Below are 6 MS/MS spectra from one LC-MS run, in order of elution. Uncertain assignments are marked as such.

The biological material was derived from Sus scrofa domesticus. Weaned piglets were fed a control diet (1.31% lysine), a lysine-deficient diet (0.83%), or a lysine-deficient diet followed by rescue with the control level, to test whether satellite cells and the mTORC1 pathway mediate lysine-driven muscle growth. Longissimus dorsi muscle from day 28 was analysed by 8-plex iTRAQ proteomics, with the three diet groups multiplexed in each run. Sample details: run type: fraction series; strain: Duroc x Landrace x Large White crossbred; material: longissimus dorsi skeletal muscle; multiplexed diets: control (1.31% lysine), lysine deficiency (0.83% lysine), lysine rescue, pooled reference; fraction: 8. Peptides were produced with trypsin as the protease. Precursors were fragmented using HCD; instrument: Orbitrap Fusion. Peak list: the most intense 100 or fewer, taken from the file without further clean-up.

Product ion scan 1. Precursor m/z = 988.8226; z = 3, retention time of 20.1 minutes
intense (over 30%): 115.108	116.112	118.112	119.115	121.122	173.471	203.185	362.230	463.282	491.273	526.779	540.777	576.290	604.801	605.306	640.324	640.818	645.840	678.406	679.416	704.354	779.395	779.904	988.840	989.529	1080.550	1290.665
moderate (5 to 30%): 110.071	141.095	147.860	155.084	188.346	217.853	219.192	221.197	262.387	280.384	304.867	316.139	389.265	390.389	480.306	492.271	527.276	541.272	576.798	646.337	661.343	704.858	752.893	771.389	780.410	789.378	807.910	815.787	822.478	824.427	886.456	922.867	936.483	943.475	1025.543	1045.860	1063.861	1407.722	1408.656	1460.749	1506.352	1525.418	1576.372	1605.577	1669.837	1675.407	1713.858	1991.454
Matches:
1. (+304.21)-GEP(+15.99)GPQGHAGAAGPP(+15.99)GPP(+15.99)GSNGSP(+15.99)GGK(+304.21) (65%)
Peak identities:
604.80 → b10 2+
119.12 → reporter
491.27 → b2
678.41 → y4
640.32 → b11 2+
779.40 → y14 2+
704.35 → b13 2+
779.90 → y14 2+ isotope
121.12 → reporter
116.11 → reporter
645.84 → y11 2+
605.31 → b10 2+ isotope
118.11 → reporter
115.11 → reporter
540.78 → b8 2+
1290.67 → y11
1080.55 → b8
362.23 → b1
576.29 → b9 2+
463.28 → a2
679.42 → y4 isotope
886.46 → b6
646.34 → y11 2+ isotope
780.41 → y14 2+ 2nd isotope
704.86 → b13 2+ isotope
943.48 → b7
807.91 → y15 2+
110.07 → Imm-H
1460.75 → y13
752.89 → b14 2+
1407.72 → b13
822.48 → y6
661.34 → b4
155.08 → int(GP)

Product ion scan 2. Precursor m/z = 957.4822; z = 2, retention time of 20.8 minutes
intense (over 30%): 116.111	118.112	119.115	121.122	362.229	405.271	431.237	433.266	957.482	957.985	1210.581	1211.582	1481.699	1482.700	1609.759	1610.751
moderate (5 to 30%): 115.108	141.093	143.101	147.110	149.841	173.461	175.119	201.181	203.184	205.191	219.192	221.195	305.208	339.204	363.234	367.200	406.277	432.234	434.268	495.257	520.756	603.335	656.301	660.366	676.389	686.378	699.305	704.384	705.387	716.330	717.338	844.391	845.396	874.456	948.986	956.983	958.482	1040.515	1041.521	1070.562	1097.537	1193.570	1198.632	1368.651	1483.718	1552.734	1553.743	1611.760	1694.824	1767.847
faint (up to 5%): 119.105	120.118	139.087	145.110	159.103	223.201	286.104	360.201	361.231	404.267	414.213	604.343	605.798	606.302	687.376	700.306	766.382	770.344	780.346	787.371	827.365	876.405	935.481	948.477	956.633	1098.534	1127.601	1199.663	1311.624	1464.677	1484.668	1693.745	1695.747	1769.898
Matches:
1. (+304.21)-GAP(+15.99)GTP(+15.99)GPVGAP(+15.99)GDAGQR (75%)
Peak identities:
431.24 → y4
433.27 → b2
362.23 → b1
1210.58 → y13
405.27 → a2
119.12 → reporter
1481.70 → y16
957.48 → precursor 2+
1482.70 → y16 isotope
957.99 → precursor 2+ isotope
116.11 → reporter
121.12 → reporter
118.11 → reporter
1211.58 → y13 isotope
115.11 → reporter
716.33 → y7
704.38 → b5
958.48 → precursor 2+ 2nd isotope
844.39 → y9
175.12 → y1
676.39 → a5
434.27 → b2 isotope
699.31 → y7-NH3
495.26 → int(P(+15.99)GPVGA)
406.28 → a2 isotope
717.34 → y7 isotope
603.34 → b4
874.46 → b7
1552.73 → y17
363.23 → b1 isotope
1040.52 → y11
1198.63 → b11
705.39 → b5 isotope
686.38 → b5-H2O
1553.74 → y17 isotope
1097.54 → y12
367.20 → int(P(+15.99)GPV)
1041.52 → y11 isotope
948.99 → precursor-NH3 2+
1368.65 → y15
1070.56 → b9
520.76 → y11 2+
1193.57 → y13-NH3
845.40 → y9 isotope
1464.68 → y16-NH3
948.48 → precursor-H2O 2+
1127.60 → b10
120.12 → reporter
360.20 → y3
787.37 → y8
414.21 → y4-NH3
1098.53 → y12 isotope
605.80 → y13 2+
286.10 → int(P(+15.99)GD)
687.38 → b5-H2O isotope
604.34 → b4 isotope
606.30 → y13 2+ isotope
700.31 → y7-NH3 isotope
827.37 → y9-NH3
119.11 → reporter
1311.62 → y14
770.34 → y8-NH3

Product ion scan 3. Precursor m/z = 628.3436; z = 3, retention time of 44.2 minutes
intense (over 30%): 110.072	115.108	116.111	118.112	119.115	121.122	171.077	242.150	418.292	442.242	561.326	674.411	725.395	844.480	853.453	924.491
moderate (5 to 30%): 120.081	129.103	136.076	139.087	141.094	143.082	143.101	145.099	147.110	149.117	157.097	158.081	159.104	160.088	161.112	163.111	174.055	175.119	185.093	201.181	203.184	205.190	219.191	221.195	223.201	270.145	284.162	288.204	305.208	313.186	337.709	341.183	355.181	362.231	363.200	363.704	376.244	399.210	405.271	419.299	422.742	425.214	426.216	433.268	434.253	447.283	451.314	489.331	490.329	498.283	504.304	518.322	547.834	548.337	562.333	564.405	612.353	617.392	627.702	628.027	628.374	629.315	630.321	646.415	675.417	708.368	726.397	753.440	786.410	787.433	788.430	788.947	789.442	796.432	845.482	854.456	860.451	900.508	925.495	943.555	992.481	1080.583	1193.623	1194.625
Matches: no peptide assigned

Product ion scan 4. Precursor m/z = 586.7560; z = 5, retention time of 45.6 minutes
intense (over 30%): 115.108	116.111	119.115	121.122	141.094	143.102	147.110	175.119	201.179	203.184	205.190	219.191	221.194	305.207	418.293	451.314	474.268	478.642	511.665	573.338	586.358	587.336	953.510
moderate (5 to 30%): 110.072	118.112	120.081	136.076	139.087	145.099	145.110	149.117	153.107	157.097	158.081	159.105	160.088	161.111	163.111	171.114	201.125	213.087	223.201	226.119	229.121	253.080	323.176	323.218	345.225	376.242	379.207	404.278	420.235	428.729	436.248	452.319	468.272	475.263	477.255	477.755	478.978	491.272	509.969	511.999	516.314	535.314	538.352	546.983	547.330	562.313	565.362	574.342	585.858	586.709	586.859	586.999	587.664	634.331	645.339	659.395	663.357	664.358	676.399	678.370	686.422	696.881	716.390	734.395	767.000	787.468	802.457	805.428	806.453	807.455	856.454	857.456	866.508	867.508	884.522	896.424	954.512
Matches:
1. (+304.21)-YTK(+304.21)K(+304.21)VPQVSTPTLVEVAR at M+1 (95%)
Theoretical neutral mass: 2927.7576 Da; Cleavages seen: 10 of 17; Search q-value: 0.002; Order not fixed by the main ion series: T2-K4, P6-T10, V16-A17
Peak identities:
121.12 → reporter
115.11 → reporter
175.12 → y1
511.67 → b5 3+
474.27 → y4
116.11 → reporter
573.34 → y5
478.64 → b4 3+
119.12 → reporter
136.08 → Imm-Y
118.11 → reporter
345.23 → y3
686.42 → y6
512.00 → b5 3+ isotope
478.98 → b4 3+ isotope
884.52 → y8
767.00 → b5 2+
574.34 → y5 isotope
468.27 → b1
867.51 → y8-H2O isotope
229.12 → y4-NH3 2+
787.47 → y7
866.51 → y8-H2O

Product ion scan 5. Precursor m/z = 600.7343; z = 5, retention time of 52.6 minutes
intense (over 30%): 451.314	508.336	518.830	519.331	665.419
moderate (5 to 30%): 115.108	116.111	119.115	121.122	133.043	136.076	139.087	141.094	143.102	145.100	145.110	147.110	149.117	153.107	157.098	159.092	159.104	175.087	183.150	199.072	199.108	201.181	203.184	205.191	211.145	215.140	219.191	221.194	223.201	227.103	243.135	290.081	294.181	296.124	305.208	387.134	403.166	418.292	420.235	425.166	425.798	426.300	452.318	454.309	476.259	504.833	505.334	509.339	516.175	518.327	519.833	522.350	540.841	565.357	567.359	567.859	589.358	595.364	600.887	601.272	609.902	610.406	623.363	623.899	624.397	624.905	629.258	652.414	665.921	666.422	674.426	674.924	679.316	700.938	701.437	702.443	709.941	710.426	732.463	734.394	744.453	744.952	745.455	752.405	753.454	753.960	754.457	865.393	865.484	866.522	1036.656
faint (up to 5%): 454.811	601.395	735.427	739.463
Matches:
1. (+304.21)-LK(+304.21)GEPLTASPEC(+57.02)EIIEDGK(+304.21) at M+1 (99%)
Theoretical neutral mass: 2997.6461 Da; Cleavages seen: 14 of 18; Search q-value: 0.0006; Order not fixed by the main ion series: P10-I14
Peak identities:
518.83 → b4 2+
508.34 → y2
451.31 → y1
519.33 → b4 2+ isotope
665.42 → b7-H2O 2+
623.36 → y3
121.12 → reporter
623.90 → b6 2+
418.29 → b1
752.41 → y4
425.80 → b2 2+
744.45 → b9-H2O 2+
753.45 → b9 2+
227.10 → int(EP)
516.18 → int(PEC(+57.02)E)
665.92 → b7-H2O 2+ isotope
290.08 → int(EC(+57.02))
674.43 → b7 2+
387.13 → int(PEC(+57.02))
454.31 → b3 2+
709.94 → b8 2+
624.40 → b6 2+ isotope
744.95 → b9-H2O 2+ isotope
567.36 → b5 2+
753.96 → b9 2+ isotope
183.15 → int(PL-CO)
133.04 → Imm-C(cam)
519.83 → b4 2+ 2nd isotope
734.39 → y4-H2O
199.11 → int(EP-CO)
700.94 → b8-H2O 2+
119.12 → reporter
1036.66 → b4
426.30 → b2 2+ isotope
567.86 → b5 2+ isotope
674.92 → b7 2+ isotope
629.26 → int(PEC(+57.02)EI)
509.34 → y2 isotope
215.14 → int(LT)
701.44 → b8-H2O 2+ isotope
666.42 → b7-H2O 2+ 2nd isotope
211.15 → int(PL)
745.46 → b9-H2O 2+ 2nd isotope
754.46 → b9 2+ 2nd isotope
865.48 → y5
452.32 → y1 isotope
115.11 → reporter
116.11 → reporter
454.81 → b3 2+ isotope

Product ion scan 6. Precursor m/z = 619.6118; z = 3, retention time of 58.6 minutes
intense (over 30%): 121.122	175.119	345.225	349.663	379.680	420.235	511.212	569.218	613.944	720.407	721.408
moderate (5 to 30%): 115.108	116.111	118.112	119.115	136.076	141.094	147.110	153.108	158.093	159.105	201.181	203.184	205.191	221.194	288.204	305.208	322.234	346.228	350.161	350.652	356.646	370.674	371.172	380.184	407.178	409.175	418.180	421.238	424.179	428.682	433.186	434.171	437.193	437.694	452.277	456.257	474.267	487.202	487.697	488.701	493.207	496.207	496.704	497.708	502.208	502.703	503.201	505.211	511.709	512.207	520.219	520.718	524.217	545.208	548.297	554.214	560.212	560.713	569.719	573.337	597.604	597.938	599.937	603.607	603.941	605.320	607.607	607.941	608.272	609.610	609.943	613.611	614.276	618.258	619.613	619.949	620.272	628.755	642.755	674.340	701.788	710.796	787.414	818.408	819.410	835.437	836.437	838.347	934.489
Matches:
1. (+304.21)-DQGSYEDFVEGLR + a calcium ion in place of two protons (+37.947 Da) (site open) (90%)
Peak identities:
175.12 → y1
720.41 → y6
345.23 → y3
121.12 → reporter
613.94 → precursor-NH3 3+
721.41 → y6 isotope
136.08 → Imm-Y
474.27 → y4
613.61 → precursor-H2O 3+
158.09 → y1-NH3
437.19 → y7 2+
456.26 → y4-H2O
614.28 → precursor-NH3 3+ isotope
619.95 → precursor 3+ isotope
573.34 → y5
619.61 → precursor 3+
428.68 → y7-NH3 2+
418.18 → y10 3+
119.12 → reporter
605.32 → b3
710.80 → y12-NH3 2+
437.69 → y7 2+ isotope
288.20 → y2
118.11 → reporter
548.30 → b2
116.11 → reporter
346.23 → y3 isotope
674.34 → b4-H2O
115.11 → reporter